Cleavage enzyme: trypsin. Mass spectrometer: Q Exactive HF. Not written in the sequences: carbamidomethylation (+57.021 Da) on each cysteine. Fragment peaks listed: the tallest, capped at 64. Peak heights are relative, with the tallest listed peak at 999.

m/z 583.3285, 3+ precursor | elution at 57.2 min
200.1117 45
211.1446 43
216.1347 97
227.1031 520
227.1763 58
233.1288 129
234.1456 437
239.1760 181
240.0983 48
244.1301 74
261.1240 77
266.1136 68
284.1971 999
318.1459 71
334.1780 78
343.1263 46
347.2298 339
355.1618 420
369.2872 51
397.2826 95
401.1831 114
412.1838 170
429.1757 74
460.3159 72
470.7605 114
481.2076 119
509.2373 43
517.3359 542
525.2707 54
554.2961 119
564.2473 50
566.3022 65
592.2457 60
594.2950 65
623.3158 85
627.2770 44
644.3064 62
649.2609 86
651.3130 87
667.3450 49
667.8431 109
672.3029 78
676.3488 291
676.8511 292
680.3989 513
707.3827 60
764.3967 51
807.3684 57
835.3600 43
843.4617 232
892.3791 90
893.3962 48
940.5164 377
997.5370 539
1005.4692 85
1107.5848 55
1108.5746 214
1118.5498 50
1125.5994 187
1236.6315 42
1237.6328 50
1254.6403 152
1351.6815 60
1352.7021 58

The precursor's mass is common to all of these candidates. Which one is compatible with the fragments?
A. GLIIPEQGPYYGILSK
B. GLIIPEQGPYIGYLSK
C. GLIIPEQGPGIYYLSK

A, GLIIPEQGPYYGILSK. Series b and y, matched ions: 15 for A, 13 for B and 12 for C.

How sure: 99%
Identified fragments: 211.1446: IP internal, 216.1347: y2-H2O+, 227.1031: PE internal, 227.1763: LI internal, 233.1288: PY-CO internal, 234.1456: y2+, 261.1240: PY internal, 284.1971: b3+, 318.1459: GPY internal, 334.1780: YGI internal, 347.2298: y3+, 355.1618: PEQ internal, 369.2872: a4+, 397.2826: b4+, 412.1838: PEQG internal, 460.3159: y4+, 470.7605: y8++, 481.2076: GPYY internal, 509.2373: PEQGP internal, 517.3359: y5+, 554.2961: y10-H2O++, 594.2950: PYYGI internal, 667.3450: y12-H2O++, 667.8431: y12-NH3++, 672.3029: PEQGPY internal, 676.3488: y12++, 676.8511: y12++ iso1, 680.3989: y6+, 707.3827: PYYGIL internal, 843.4617: y7+, 940.5164: y8+, 997.5370: y9+, 1107.5848: y10-H2O+, 1108.5746: y10-NH3+, 1125.5994: y10+, 1236.6315: y11-H2O+, 1237.6328: y11-H2O+ iso1, 1254.6403: y11+, 1351.6815: y12+